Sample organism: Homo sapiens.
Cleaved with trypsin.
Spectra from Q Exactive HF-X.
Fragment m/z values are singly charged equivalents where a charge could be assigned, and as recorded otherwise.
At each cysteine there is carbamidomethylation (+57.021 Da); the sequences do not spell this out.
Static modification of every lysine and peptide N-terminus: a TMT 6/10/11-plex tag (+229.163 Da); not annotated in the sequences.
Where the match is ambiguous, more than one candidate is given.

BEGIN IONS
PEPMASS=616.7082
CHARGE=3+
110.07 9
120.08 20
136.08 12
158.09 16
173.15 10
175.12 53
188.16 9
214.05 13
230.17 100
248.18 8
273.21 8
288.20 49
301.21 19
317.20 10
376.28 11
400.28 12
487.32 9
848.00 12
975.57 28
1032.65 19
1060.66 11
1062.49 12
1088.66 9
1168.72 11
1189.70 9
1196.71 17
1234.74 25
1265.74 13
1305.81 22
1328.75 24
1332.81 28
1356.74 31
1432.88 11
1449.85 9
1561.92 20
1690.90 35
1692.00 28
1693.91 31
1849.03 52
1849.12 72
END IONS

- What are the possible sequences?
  {"AVSQKFGGVVELR": "99%"}

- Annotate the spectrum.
  y1 = 175.12, y2 = 288.20, b1 = 301.21, b2 = 400.28, b9 = 1332.81, y1-NH3 = 158.09, a1 = 273.21, immonium F = 120.08, cleaved tag = 230.17

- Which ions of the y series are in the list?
  y1 and y2.

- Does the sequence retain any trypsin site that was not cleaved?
  The number of missed sites is 1: after K5.

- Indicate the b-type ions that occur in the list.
  b1, b2 and b9.

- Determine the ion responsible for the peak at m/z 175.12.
  Ion: y1. m/z: 175.12. Corresponds to the last residue (R), charge 1+.